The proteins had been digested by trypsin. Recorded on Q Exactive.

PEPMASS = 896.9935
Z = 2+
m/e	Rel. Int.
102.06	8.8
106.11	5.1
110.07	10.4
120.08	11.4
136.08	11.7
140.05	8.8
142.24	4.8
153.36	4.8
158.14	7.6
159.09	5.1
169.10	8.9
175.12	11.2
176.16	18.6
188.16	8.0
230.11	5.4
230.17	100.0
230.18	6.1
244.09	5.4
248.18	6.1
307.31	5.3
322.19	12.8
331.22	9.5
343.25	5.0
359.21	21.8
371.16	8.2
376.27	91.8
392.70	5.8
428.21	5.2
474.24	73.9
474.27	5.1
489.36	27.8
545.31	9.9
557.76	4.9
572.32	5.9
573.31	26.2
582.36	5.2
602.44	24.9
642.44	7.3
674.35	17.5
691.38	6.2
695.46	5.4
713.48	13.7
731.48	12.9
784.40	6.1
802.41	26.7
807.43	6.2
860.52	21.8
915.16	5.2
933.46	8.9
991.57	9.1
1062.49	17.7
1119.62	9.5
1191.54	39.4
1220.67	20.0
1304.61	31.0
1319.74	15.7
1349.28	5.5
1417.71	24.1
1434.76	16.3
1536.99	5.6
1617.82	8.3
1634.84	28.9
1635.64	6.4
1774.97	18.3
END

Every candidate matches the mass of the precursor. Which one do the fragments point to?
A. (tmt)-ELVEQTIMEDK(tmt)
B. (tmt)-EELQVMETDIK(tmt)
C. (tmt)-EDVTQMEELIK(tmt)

C = (tmt)-EDVTQMEELIK(tmt).

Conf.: 99%
Assigned peaks: y1 +K(tmt) = 376.27, y2 +I = 489.36, y3 +L = 602.44, y4 +E = 731.48, y5 +E = 860.52, y6 +M = 991.57, y7 +Q = 1119.62, y8 +T = 1220.67, y9 +V = 1319.74, y10 +D = 1434.76, b1 +(tmt)-E = 359.21, b2 +D = 474.24, b3 +V = 573.31, b4 +T = 674.35, b5 +Q = 802.41, b6 +M = 933.46, b7 +E = 1062.49, b8 +E = 1191.54, b9 +L = 1304.61, b10 +I = 1417.71, y4-H2O = 713.48, b5-H2O = 784.40, a1 = 331.22, a3 = 545.31, int(TQ) = 230.11, imm(E) = 102.06, tag ion = 230.17